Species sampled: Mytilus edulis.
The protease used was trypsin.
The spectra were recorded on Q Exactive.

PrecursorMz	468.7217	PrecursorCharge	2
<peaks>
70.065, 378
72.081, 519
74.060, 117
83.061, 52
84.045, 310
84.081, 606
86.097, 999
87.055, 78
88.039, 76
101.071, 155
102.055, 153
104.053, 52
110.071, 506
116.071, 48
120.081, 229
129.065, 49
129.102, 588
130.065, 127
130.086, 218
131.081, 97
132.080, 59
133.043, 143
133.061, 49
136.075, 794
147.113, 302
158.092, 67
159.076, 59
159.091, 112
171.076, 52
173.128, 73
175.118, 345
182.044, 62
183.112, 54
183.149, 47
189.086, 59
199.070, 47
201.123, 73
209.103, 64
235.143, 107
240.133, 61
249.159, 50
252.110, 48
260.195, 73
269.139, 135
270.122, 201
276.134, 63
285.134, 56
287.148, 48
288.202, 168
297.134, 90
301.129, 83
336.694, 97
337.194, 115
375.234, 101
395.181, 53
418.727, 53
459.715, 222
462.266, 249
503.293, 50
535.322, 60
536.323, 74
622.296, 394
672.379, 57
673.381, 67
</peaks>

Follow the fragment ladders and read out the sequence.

The precursor sits at m/z 468.7217 with charge 2+, so the neutral mass is 935.429 Da.

y ions in order from the C-terminus, measured from water plus a proton (19.018):
y1 175.118: +156.100 = R
y2 288.202: +113.084 = L/I
y3 375.234: +87.032 = S
y4 462.266: +87.032 = S
y5 622.296: +160.030 = C(+57.02)
Gap from the last y ion to MH+: 314.14 = perhaps Q + W (order unknown)

These steps get as far as (314.14 Da)C[+57.0215]SSLR, leaving the gaps open. L = Leu or Ile.

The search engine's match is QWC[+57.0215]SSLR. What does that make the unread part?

- QW: calculated 314.138, observed 314.14
Whole peptide: calculated 935.428 Da, measured 935.429.

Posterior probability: 98%
What each peak is: 175.12 [y1]; 288.20 [y2]; 375.23 [y3]; 462.27 [y4]; 622.30 [y5]; 158.09 [y1-NH3]; 297.13 [b2-H2O]; 101.07 [a1]; 287.15 [a2]; 459.72 [precursor-H2O++]; 84.05 [Q-NH3 immonium]; 86.10 [L/I immonium]; 133.04 [C(cam) immonium]; 159.09 [W immonium]